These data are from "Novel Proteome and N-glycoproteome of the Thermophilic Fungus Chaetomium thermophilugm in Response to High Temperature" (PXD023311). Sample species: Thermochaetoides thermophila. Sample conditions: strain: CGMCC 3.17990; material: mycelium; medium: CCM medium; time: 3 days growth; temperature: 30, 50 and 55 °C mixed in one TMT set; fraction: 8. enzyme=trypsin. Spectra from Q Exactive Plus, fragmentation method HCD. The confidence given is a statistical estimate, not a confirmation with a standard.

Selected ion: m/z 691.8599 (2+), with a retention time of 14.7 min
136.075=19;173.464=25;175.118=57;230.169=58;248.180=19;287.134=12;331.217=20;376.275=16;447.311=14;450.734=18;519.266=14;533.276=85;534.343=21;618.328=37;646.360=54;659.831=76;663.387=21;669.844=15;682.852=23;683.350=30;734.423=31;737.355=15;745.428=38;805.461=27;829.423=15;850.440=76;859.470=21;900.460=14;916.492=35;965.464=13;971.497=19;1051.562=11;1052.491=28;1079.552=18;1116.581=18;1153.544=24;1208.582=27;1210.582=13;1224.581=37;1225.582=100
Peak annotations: 175.118 y1 +R, 737.355 y6, 850.440 y7 +I, 965.464 y8 +D, 1052.491 y9 +S, 331.217 b1 +[TMT6plex]-T, 533.276 b3 +SD, 646.360 b4 +I, 745.428 b5 +V, 859.470 b6 +N, 916.492 b7 +G, 1079.552 b8 +Y, 287.134 y2-NH3, 1051.562 a8, 682.852 parent-H2O++, 683.350 parent-NH3++, 136.075 imm(Y), 230.169 cleaved tag
Possible peptides: {"[TMT6plex]-TSDIVNGYER": "99%"}
Modified residues: a TMT 6/10/11-plex tag on the N-terminus | Calculated monoisotopic mass: 1381.7040 Da | Error: +0.9 ppm | Bonds covered: 9 of 9 | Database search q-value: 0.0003 | From protein: T-complex protein 1 subunit theta-like protein (CTHT_0026160, G0S6B5) | Residues: 124-133 | Species: Chaetomium thermophilum | Precursor neutral mass: 1381.705 Da